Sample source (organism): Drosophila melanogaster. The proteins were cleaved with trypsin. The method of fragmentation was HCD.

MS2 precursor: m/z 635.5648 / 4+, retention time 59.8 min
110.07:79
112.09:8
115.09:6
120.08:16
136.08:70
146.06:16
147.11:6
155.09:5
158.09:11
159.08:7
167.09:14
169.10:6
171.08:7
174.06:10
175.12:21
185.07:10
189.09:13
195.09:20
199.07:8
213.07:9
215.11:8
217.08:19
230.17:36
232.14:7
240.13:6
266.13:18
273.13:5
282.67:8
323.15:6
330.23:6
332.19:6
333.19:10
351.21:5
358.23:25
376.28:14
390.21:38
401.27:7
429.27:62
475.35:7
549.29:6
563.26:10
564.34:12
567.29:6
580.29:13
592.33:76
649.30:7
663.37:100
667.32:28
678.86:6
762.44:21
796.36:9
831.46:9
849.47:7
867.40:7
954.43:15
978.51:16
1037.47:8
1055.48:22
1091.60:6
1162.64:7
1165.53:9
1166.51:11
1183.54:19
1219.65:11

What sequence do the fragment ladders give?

Precursor: m/z 635.5648; charge: 4+; neutral mass: 2538.230 Da.

y-ion series, C-terminus onward, starting at 19.018 (water plus a proton):
y1 175.12: +156.10 = R
y2 232.14: +57.02 = G
y3 333.19: +101.05 = T
y4 390.21: +57.02 = G
y5 580.29: +190.08 = W(+3.99)
y6 667.32: +87.03 = S
y7 796.36: +129.04 = E
y8 867.40: +71.04 = A
y9 954.43: +87.03 = S
y10 1055.48: +101.05 = T
y11 1183.54: +128.06 = Q
Last y ion to MH+: 1355.70 = an open gap

b series (read from the N-terminus; start 1.007, a proton):
b1 358.23: +357.22 = Q with the terminal +229.16
b2 429.27: +71.04 = A
b3 592.33: +163.06 = Y
b4 663.37: +71.04 = A
b5 762.44: +99.07 = V
b6 849.47: +87.03 = S
b7 978.51: +129.04 = E
b8 1091.60: +113.09 = L/I
b9 1162.64: +71.04 = A
b10 1219.65: +57.01 = G

Between the cleavages of b 1219.65 and y 1183.54, by the precursor mass: 137.05 = H

For the matched peptide, [TMT6plex]-QAYAVSELAGHQTSAESW[Trp->Kynurenin]GTGR, the calculated mass is 2538.230 Da. The ladders do not distinguish L from I.

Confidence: fairly high, 90%
Peaks accounted for:
175.12,y1
232.14,y2
333.19,y3
390.21,y4
580.29,y5
667.32,y6
796.36,y7
867.40,y8
954.43,y9
1055.48,y10
1183.54,y11
358.23,b1
429.27,b2
592.33,b3
663.37,b4
762.44,b5
849.47,b6
978.51,b7
1091.60,b8
1162.64,b9
1219.65,b10
678.86,b11^2
158.09,y1-17
215.11,y2-17
563.26,y5-17
649.30,y6-18
1037.47,y10-18
1165.53,y11-18
1166.51,y11-17
831.46,b6-18
330.23,a1
401.27,a2
564.34,a3
159.08,internal SA
167.09,internal GH-28
171.08,internal TS-18
189.09,internal TS
195.09,internal GH
199.07,internal SE-18
217.08,internal SE
266.13,internal HQ
323.15,internal GHQ
110.07,imm. H
112.09,imm. R-17
136.08,imm. Y
230.17,intact tag